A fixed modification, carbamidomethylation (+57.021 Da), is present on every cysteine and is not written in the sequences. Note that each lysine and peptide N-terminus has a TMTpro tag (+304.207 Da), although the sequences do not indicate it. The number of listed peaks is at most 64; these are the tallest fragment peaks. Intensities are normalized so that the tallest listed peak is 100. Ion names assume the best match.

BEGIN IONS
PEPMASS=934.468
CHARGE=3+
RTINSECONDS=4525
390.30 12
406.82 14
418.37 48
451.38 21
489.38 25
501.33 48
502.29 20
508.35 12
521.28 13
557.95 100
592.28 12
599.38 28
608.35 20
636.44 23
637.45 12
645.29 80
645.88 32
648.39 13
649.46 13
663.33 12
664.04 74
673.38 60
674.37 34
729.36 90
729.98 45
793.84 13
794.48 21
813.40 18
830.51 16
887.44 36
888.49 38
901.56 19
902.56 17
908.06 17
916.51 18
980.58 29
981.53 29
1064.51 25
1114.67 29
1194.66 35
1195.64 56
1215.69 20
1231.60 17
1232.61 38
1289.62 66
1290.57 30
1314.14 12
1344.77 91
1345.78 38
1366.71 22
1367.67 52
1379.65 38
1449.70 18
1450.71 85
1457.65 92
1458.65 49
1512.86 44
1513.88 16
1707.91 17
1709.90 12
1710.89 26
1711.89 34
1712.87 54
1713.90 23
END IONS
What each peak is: 521.28 -> y3 +CWR | 592.28 -> y4 +A | 663.33 -> y5 +A | 1064.51 -> y10 | 1289.62 -> y13 +PGA | 1457.65 -> y15 +PA | 729.36 -> y15 2+ | 793.84 -> y16 2+ +E | 418.37 -> b1 +L | 830.51 -> b5 | 901.56 -> b6 +A | 451.38 -> b6 2+ | 508.35 -> b7 2+ +N | 1114.67 -> b8 +V | 1215.69 -> b9 +T | 608.35 -> b9 2+ | 1344.77 -> b10 +E | 1512.86 -> b12 +PA | 1314.14 -> b24 2+ | 636.44 -> y13-H2O 2+ | 390.30 -> a1 | 645.29 -> y13 2+ or y5-H2O | 1290.57 -> y13 13C | 1345.78 -> b10 13C | 1458.65 -> y15 13C | 1513.88 -> b12 13C
Proposed sequence: LPESVANVTEPAPGAGAGSEAACWR, fairly high, 90%
PTMs: only the fixed ones | Elemental formula: C114[13C]7H190N32[15N]2O40S | Explained intensity: 42% | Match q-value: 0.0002 | From protein: Transcriptional regulator, DeoR family (KY5_6161, A0A291QHI3) | Protein positions: 256-280

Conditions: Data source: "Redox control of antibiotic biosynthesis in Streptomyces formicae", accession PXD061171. Source species: Streptomyces formicae. Peptides were generated by digestion with trypsin. Spectra were acquired by CID fragmentation; the instrument was Orbitrap Eclipse. Fragment tolerance: 0.5 m/z.